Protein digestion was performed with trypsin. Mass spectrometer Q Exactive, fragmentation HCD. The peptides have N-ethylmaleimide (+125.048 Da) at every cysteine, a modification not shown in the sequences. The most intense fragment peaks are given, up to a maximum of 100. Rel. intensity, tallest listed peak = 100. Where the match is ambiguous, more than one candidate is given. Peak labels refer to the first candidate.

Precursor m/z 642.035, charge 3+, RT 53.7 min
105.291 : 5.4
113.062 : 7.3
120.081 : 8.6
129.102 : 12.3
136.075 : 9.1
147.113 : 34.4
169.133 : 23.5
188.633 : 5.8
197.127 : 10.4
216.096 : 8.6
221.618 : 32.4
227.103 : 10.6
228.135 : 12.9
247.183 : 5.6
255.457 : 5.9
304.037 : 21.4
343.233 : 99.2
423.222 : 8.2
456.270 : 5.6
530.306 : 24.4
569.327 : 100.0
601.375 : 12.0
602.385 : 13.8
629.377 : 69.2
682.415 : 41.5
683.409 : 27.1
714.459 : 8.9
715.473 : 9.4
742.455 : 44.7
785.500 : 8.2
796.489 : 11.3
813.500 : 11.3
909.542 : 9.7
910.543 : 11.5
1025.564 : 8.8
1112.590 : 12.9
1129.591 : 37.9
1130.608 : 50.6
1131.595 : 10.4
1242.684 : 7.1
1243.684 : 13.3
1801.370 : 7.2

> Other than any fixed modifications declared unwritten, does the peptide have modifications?
No modification to report.

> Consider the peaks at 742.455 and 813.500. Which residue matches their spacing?
Gap 71.045: alanine (A), residue mass 71.037.

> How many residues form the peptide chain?
A total of 18 residues.

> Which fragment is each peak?
m/z 569.327: y5+
m/z 343.233: y3+
m/z 629.377: b5+
m/z 742.455: b6+
m/z 682.415: y6+
m/z 1129.591: b11+
m/z 147.113: y1+
m/z 530.306: b4+
m/z 169.133: internal PV-CO
m/z 1112.590: b11-NH3+
m/z 228.135: internal GGL
m/z 129.102: y1-H2O+
m/z 813.500: b7+
m/z 227.103: internal PE
m/z 197.127: internal PV
m/z 909.542: y9+
m/z 136.075: immonium Y
m/z 423.222: internal PEPV
m/z 785.500: a7+
m/z 1242.684: b12+

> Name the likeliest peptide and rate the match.
RPLYVIASDGGLLPEPVK (99%)

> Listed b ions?
b4, b5, b6, b7, b11 and b12.

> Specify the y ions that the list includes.
y1, y3, y5, y6 and y9.

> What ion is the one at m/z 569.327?
It is y5+ at m/z 569.327: the last 5 residues (PEPVK), charge 1+.